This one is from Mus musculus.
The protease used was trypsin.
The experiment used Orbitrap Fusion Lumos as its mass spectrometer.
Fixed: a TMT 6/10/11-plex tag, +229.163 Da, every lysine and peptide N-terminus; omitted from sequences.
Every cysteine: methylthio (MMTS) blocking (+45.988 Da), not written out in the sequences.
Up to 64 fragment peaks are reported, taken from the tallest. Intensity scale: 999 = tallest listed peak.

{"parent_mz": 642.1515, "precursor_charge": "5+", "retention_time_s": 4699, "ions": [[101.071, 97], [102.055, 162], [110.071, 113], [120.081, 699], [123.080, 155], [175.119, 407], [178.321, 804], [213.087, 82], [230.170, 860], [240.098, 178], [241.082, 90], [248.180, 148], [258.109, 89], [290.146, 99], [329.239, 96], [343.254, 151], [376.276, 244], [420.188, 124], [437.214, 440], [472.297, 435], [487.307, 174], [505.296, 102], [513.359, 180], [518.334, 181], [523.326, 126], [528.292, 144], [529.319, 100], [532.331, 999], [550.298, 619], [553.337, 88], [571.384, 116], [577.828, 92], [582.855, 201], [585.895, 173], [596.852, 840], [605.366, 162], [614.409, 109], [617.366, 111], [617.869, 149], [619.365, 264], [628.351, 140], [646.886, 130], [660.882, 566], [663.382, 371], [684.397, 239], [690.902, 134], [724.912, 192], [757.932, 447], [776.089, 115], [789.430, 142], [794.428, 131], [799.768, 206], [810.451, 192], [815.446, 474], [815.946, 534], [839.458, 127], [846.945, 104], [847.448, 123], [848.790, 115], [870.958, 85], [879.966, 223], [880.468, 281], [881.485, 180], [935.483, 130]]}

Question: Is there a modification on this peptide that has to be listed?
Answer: No modifications to list.

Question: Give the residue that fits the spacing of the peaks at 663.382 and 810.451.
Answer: The distance between the peaks is 147.069, which fits the residue mass of phenylalanine (F), 147.068.

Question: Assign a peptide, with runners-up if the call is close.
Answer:
#1 IEFSKEQQEDFKEAFLLFDR (0.99)

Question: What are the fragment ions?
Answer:
532.331 → b5^2
230.170 → intact tag
596.852 → b6^2
120.081 → imm F
550.298 → y4
660.882 → b7^2
815.946 → y11^2+i
815.446 → y11^2
757.932 → y10^2
437.214 → y3
472.297 → b2
175.119 → y1
663.382 → y5
880.468 → y12^2+i
619.365 → b3
684.397 → y9^2
879.966 → y12^2
799.768 → b14^3
810.451 → y6
724.912 → b8^2
881.485 → y7
240.098 → int(EQ-H2O)
487.307 → int(KE)
102.055 → imm E
343.254 → b1
789.430 → b9^2
935.483 → y13-NH3^2
523.326 → b5-H2O^2
420.188 → y3-NH3
847.448 → b10^2+i
776.089 → b13^3
848.790 → b15^3
846.945 → b10^2
290.146 → y2
101.071 → imm Q
258.109 → int(EQ)
870.958 → y12-H2O^2

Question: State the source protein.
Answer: Myosin light chain 1/3, skeletal muscle isoform (Myl1, P05977), residues 39 to 58.

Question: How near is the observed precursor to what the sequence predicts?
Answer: Compared with the calculated m/z (642.1526), the error amounts to -1.8 ppm.